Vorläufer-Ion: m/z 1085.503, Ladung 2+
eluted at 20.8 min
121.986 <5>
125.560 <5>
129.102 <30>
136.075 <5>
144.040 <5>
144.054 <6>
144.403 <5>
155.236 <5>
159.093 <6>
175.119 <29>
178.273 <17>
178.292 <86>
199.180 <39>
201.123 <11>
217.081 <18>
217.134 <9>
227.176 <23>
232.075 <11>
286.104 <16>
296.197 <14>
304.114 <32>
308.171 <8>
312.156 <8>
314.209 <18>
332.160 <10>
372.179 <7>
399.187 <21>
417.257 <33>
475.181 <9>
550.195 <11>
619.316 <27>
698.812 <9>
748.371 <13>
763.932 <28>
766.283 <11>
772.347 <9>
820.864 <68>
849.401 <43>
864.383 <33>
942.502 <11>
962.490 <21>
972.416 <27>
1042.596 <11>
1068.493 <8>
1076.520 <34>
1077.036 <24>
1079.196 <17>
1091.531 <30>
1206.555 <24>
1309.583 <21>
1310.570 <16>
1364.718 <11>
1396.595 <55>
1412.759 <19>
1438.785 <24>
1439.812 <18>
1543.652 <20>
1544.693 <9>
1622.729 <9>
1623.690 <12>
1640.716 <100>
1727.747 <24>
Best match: LLSESPFSCDELTESDNKR
Probability correct: 99%
Mods: none; Cleavages seen: 15 of 18; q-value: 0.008; Taxon: Mus musculus; Measured neutral mass: 2168.991 Da; Residues the ladder does not order: S15-D16, N17-K18
Fragment annotation: y1 = 175.119 | a2 = 199.180 | int LS = 201.123 | int SE = 217.081 | b2 = 227.176 | int SES-H2O = 286.104 | b3-H2O = 296.197 | int SES = 304.114 | b3 = 314.209 | int SPF = 332.160 | y3 = 417.257 | int PFSCD = 550.195 | y5 = 619.316 | y12++ = 698.812 | y6 = 748.371 | y13++ = 772.347 | y14++ = 820.864 | y7 = 849.401 | y15++ = 864.383 | y8 = 962.490 | y17++ = 972.416 | y9 = 1091.531 | y10 = 1206.555 | y11 = 1309.583 | y12 = 1396.595 | y13 = 1543.652 | y14-H2O = 1622.729 | y14-NH3 = 1623.690 | y14 = 1640.716 | y15 = 1727.747

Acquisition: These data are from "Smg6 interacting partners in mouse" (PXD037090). Derived from Mus musculus. The digest was prepared with trypsin. Acquired on LTQ Orbitrap Elite with HCD.